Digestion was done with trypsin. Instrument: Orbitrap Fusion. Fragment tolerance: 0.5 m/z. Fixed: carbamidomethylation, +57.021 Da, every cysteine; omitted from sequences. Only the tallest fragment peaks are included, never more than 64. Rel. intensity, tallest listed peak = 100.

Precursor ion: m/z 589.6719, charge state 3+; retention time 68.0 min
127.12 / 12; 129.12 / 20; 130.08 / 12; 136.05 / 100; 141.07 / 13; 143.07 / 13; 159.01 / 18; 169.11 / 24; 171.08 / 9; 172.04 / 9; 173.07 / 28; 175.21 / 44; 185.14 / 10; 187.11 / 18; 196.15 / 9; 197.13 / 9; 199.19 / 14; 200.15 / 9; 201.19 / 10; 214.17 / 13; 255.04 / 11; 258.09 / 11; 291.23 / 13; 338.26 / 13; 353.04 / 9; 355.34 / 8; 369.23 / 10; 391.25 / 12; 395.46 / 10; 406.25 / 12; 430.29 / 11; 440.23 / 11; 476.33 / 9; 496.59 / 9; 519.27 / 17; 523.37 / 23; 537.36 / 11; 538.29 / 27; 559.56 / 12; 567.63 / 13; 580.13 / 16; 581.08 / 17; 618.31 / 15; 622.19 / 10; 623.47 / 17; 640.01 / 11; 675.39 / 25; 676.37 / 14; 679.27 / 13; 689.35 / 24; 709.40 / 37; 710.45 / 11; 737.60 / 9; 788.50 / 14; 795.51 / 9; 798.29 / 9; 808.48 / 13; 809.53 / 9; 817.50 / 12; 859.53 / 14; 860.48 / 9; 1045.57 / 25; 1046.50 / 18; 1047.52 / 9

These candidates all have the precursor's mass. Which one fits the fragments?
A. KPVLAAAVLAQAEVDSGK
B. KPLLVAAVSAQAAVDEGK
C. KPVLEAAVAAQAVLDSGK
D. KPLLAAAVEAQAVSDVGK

KPVLEAAVAAQAVLDSGK, candidate C.

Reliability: 0.99
Matched peaks:
129.12  y1-H2O
187.11  y2-NH3
291.23  y3
355.34  b7 2+
406.25  y4
440.23  b9 2+
519.27  y5
618.31  y6
689.35  y7
709.40  b7
710.45  b7 13C
808.48  b8
817.50  y8